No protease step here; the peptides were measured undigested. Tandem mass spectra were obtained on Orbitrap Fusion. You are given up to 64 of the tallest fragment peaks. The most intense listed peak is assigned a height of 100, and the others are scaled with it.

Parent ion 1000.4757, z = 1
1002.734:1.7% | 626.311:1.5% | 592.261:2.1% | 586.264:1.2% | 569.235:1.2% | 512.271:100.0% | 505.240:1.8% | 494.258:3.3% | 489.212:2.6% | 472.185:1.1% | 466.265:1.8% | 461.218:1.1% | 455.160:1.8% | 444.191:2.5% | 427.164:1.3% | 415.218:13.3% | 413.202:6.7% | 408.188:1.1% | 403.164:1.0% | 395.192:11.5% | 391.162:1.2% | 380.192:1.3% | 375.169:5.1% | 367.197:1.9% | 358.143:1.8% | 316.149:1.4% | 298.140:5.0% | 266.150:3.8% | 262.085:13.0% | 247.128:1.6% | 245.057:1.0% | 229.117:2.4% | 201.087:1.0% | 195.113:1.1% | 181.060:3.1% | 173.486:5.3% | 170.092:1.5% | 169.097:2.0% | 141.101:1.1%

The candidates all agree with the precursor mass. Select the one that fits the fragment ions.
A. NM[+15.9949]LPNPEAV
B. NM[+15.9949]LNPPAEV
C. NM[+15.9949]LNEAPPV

B, i.e. NM[+15.9949]LNPPAEV. Matched b and y ions by option: 5 for A, 8 for B and 5 for C.

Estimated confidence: 99%
Fragment matches: y2 (247.13), y4 (415.22), y5 (512.27), y6 (626.31), b2 (262.09), b3 (375.17), b4 (489.21), b5 (586.26), y2-H2O (229.12), y5-H2O (494.26), b4-NH3 (472.19), b5-NH3 (569.24), a4 (461.22), int(PA-CO) (141.10), int(PA) (169.10), int(PP) (195.11), int(AE) (201.09), int(PPA) (266.15), int(PAE) (298.14), int(NPPA) (380.19), int(PPAE) (395.19)